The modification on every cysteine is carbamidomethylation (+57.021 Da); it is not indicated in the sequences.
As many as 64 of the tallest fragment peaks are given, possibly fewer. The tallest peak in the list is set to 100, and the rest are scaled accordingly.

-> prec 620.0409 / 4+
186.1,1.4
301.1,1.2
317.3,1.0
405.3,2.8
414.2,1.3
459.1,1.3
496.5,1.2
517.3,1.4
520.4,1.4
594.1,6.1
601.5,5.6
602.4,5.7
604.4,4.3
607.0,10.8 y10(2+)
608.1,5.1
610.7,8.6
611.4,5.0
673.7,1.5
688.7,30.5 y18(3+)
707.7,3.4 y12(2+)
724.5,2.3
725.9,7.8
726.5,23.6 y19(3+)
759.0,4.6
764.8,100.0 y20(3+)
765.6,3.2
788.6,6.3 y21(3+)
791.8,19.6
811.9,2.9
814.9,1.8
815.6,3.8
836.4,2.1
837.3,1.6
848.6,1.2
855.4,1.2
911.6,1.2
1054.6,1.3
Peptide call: NADISR(+10.01)PGLEMAGYFSHYASDR(+10.01) (high)
Modified residues: a heavy SILAC label on R6 and a heavy SILAC label on R22 | Formula: C94[13C]12H157N23[15N]8O35S | Theoretical neutral mass: 2476.1344 Da | Precursor error: +0.0 ppm | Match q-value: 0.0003 | Protein: HPr kinase/phosphorylase (hprK, A6QF68) | Protein positions: 28-49

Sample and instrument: Sample species: Staphylococcus aureus subsp. aureus str. Newman. The sample: strain: Newman; material: cells; medium: chemically defined medium without methionine; treatment: methionine addition after methionine deprivation; dose: 10 mM methionine. Cleaved with trypsin. MS2 resolution: low (0.5 m/z tolerance).